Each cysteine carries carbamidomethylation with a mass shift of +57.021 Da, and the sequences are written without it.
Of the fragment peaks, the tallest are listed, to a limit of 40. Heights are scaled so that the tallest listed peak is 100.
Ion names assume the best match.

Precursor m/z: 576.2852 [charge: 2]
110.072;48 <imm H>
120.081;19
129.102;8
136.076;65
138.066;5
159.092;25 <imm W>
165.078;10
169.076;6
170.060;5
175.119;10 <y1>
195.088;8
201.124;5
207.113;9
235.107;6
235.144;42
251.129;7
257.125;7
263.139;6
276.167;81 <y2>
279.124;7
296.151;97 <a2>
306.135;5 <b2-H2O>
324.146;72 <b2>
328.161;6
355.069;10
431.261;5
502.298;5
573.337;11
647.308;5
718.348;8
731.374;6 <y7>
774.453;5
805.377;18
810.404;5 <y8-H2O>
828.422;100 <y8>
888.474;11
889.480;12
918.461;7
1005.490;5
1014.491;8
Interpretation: HWPSVGPDTR 99%
Mods: none
Elemental formula: C51H74N16O15
Calculated mass: 1150.5520 Da
Mass error: +3.4 ppm
Intensity explained: 58%
Bond coverage: 4 of 9
Probably mixed in: FSLSAQQDTR, charge 2, m/z 576.79; its peaks: b2 235.11, y5 647.31, y6 718.35, y7 805.38, y8 918.46, y9 1005.49

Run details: This one is from Chlamydomonas reinhardtii. Sample details: strain: 21gr (CC-1690, mt+); genotype: wild type; material: cilia. The proteins underwent trypsin digestion. Spectra were recorded on Q Exactive HF using HCD fragmentation.